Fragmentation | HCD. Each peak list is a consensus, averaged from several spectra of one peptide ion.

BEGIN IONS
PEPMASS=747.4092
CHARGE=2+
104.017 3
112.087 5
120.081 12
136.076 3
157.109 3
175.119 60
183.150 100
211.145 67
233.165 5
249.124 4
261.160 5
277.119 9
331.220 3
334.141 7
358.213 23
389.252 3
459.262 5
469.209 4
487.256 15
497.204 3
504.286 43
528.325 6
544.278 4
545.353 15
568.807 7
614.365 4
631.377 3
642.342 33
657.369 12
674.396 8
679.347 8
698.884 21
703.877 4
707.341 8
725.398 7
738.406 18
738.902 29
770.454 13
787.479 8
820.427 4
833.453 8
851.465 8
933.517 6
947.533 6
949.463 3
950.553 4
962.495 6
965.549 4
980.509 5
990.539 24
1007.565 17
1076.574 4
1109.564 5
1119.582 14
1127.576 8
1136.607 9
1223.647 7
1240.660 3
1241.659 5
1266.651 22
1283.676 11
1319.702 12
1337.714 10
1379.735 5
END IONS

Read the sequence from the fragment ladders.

For precursor m/z 747.4092 and charge 2+: neutral mass 1492.804 Da.

In the y series, reading runs from the C-terminus and begins at water plus a proton (19.018):
y1 175.119: +156.101 = R
y2 331.220: +156.101 = R
y4 545.353: +214.133 = a gap that may be L/I + T (this step gives no order)
y5 674.396: +129.043 = E
y6 787.479: +113.083 = L/I
y8 1007.565: +220.086 = a gap that may be G + Y (this step gives no order)
y9 1136.607: +129.042 = E
y10 1283.676: +147.069 = F
From: last y ion; to: whole peptide (MH+); difference: 210.14 = a gap that may be L/I + P (this step gives no order)

Start at 1.007 (a proton) and follow the b series from the N-terminus:
b2 211.145: +210.138 = a gap that may be L/I + P (this step gives no order)
b3 358.213: +147.068 = F
b4 487.256: +129.043 = E
b5 544.278: +57.022 = G
b6 707.341: +163.063 = Y
b7 820.427: +113.086 = L/I
b8 949.463: +129.036 = E
b? 1319.702: +370.239 = unidentified residues
The whole peptide (MH+ - H2O) lies 156.10 above the last b ion, matching R

From these steps alone: [210.138 Da]FEGYLE[214.133 Da]RR. L = Leu or Ile.

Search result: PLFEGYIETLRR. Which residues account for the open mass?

210.138 Da is PL, whose residues add up to 210.137.
214.133 Da is TL, whose residues add up to 214.132.
Total: 1492.804 Da calculated, 1492.804 Da from the precursor.

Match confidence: 99%
Assigned peaks: y(1) 175.119 | y(2) 331.220 | y(4) 545.353 | y(5) 674.396 | y(6) 787.479 | y(8) 1007.565 | y(8)^2 504.286 | y(9) 1136.607 | y(9)^2 568.807 | y(10) 1283.676 | y(10)^2 642.342 | y(11)^2 698.884 | b(2) 211.145 | b(3) 358.213 | b(4) 487.256 | b(5) 544.278 | b(6) 707.341 | b(7) 820.427 | b(8) 949.463 | b(11) 1319.702 | y(1)-H2O 157.109 | y(4)-NH3 528.325 | y(5)-NH3 657.369 | y(6)-NH3 770.454 | y(7)-NH3 933.517 | y(8)-NH3 990.539 | y(9)-NH3 1119.582 | y(10)-NH3 1266.651 | y(11)-NH3 1379.735 | a(2) 183.150 | a(4) 459.262 | a(6) 679.347 | prec-H2O^2 738.406 | prec-NH3^2 738.902 | internal LF-CO 233.165 | internal FE-CO 249.124 | internal LF 261.160 | internal FE 277.119 | internal FEG 334.141 | internal FEGY 497.204 | Imm-R-NH3 112.087 | Imm-F 120.081 | Imm-Y 136.076